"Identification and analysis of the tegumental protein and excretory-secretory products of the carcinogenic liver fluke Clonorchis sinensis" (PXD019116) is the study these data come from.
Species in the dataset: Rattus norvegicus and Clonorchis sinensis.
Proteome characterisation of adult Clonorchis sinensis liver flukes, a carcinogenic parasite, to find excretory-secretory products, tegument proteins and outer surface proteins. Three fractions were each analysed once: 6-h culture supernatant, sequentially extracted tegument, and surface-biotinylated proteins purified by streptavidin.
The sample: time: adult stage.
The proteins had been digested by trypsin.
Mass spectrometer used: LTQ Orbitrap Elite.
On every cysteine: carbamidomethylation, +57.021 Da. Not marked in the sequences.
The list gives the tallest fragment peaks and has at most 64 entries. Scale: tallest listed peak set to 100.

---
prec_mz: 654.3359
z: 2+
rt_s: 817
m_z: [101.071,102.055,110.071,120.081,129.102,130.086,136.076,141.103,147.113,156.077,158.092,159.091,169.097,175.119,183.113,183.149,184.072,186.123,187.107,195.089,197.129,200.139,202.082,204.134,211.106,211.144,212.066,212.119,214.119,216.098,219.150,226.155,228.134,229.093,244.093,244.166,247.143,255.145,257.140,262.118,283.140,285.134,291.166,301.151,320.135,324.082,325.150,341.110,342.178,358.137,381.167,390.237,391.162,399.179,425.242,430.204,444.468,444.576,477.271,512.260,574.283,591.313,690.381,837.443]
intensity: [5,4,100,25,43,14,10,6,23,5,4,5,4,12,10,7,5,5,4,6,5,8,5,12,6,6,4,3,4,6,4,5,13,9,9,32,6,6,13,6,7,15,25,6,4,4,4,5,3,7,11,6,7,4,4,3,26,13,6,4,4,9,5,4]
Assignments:
* 147.113 = y1 +K
* 204.134 = y2 +G
* 291.166 = y3 +S
* 390.237 = y4 +V
* 477.271 = y5 +S
* 591.313 = y6 +N
* 690.381 = y7 +V
* 837.443 = y8 +F
* 228.134 = b2 +IN
* 342.178 = b3 +N
* 129.102 = y1-H2O
* 130.086 = y1-NH3
* 186.123 = y2-H2O
* 187.107 = y2-NH3
* 574.283 = y6-NH3
* 211.106 = b2-NH3
* 325.150 = b3-NH3
* 200.139 = a2
* 283.140 = int(VNS-H2O)
* 301.151 = int(VNS)
* 358.137 = int(NNE)
* 391.162 = int(NEF)
* 102.055 = E immonium
* 120.081 = F immonium
Likeliest peptide: INNEFVNSVSGK
Match confidence: confident, 99%
Monoisotopic mass: 1306.6517 Da
Precursor neutral mass: 1306.657 Da